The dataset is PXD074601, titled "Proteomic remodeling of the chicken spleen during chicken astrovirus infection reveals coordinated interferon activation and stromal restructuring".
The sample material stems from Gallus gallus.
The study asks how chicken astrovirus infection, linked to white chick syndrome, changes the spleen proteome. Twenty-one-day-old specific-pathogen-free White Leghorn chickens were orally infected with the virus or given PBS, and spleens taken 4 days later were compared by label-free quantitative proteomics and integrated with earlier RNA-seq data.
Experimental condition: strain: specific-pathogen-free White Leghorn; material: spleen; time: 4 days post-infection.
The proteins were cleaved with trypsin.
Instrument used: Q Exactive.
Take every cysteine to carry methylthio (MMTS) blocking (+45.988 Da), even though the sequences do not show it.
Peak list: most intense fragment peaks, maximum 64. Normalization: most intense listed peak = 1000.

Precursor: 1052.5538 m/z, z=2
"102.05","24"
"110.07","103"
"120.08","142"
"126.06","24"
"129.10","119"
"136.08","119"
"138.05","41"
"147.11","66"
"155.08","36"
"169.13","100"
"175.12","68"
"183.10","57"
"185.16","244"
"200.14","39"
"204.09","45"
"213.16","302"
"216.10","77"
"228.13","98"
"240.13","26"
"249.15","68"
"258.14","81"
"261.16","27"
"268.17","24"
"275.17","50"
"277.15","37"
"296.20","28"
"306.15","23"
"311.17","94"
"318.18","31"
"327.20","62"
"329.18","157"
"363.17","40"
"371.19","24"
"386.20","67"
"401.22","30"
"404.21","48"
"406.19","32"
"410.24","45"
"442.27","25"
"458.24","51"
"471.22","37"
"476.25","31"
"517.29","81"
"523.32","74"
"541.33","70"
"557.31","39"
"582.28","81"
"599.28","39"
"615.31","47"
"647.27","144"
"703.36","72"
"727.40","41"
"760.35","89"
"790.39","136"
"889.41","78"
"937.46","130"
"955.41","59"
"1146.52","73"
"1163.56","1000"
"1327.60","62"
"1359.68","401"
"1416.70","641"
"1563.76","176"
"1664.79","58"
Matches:
#1 LVLNTFGPVPEFSGEIEQK (high)
Calculated mass: 2103.0888 Da; Share of listed intensity explained: 70%; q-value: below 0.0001; Precursor neutral mass: 2103.093 Da; Order taken from the database: L1-V2, L3-N4, P8-V9, P10-E11, G14-E15
Peak labels: y1 at 147.11, y2 at 275.17, y3 at 404.21, y4 at 517.29, y6 at 703.36, y7 at 790.39, y8 at 937.46, y10 at 1163.56, y10++ at 582.28, y12 at 1359.68, y13 at 1416.70, y14 at 1563.76, y15 at 1664.79, b2 at 213.16, b5 at 541.33, y3-H2O at 386.20, y10-NH3 at 1146.52, b5-H2O at 523.32, int. GP at 155.08, int. LN-CO at 200.14, int. NT at 216.10, int. LN at 228.13, int. LNT-H2O at 311.17, int. VLN at 327.20, int. LNT at 329.18, int. NTF at 363.17, int. IEQ at 371.19, int. FGPV at 401.22, int. LNTF at 476.25, int. PEFSGE at 647.27, E immonium at 102.05, F immonium at 120.08